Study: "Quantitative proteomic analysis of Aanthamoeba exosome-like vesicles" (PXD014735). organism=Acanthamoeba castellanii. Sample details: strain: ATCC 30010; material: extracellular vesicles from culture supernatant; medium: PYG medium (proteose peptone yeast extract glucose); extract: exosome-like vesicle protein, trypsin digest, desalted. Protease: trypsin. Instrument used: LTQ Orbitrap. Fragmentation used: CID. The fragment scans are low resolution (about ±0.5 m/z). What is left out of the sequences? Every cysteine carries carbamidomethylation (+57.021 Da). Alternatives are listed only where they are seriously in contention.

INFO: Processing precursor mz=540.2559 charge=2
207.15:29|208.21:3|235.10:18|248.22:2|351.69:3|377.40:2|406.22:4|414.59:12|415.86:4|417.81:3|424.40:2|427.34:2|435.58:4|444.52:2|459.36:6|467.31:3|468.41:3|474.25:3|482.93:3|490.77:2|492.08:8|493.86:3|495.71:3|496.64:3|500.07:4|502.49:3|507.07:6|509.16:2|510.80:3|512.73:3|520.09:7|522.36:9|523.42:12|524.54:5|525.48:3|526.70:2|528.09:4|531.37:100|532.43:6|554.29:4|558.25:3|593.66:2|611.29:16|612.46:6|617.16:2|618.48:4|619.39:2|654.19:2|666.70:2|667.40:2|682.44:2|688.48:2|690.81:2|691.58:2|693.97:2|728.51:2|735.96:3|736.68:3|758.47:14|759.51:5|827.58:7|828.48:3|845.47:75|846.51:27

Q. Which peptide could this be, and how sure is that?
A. SFSFSFETK, 0.99

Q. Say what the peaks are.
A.
mz,ion
248.22,y2
377.40,y3
611.29,y5
758.47,y6
845.47,y7
235.10,b2
207.15,a2
531.37,precursor-H2O²⁺
612.46,y5+i
759.51,y6+i
846.51,y7+i